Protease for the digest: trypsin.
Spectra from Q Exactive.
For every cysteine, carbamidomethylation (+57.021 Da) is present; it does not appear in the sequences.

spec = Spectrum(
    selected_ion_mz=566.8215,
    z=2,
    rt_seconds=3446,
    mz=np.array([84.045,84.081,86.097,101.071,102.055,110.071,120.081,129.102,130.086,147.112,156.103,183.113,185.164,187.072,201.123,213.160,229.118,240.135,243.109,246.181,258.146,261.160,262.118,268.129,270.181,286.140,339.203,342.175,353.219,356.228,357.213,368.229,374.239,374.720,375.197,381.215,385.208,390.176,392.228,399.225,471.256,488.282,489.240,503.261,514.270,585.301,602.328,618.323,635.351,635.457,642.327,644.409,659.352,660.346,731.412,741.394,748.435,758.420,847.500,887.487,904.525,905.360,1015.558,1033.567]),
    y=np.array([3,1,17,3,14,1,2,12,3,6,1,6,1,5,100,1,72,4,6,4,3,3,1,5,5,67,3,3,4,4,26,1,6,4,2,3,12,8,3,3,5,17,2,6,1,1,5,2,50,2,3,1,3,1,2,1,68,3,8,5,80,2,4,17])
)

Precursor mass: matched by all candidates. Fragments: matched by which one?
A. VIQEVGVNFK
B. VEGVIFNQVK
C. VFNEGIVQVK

B; VEGVIFNQVK. The b and y ion matches total 3 for A, 13 for B and 5 for C.

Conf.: 99%
Peaks accounted for: 84.045 imm(E-H2O), 84.081 imm(K-NH3), 86.097 imm(L/I), 101.071 imm(Q), 102.055 imm(E), 120.081 imm(F), 129.102 y1-H2O, 130.086 y1-NH3, 147.112 y1, 185.164 internal VI-CO, 187.072 internal EG, 201.123 a2, 213.160 internal VI, 229.118 b2, 243.109 internal NQ, 246.181 y2, 258.146 a3, 261.160 internal IF, 262.118 internal FN, 268.129 b3-H2O, 270.181 internal GVI, 286.140 b3, 342.175 internal NQV, 356.228 y3-H2O, 357.213 y3-NH3, 374.239 y3, 374.720 y6++, 385.208 b4, 390.176 internal FNQ, 399.225 internal EGVI, 471.256 y4-NH3, 488.282 y4, 503.261 internal IFNQ, 618.323 y5-NH3, 635.351 y5, 731.412 y6-NH3, 741.394 b7-H2O, 748.435 y6, 847.500 y7, 904.525 y8, 1015.558 y9-H2O, 1033.567 y9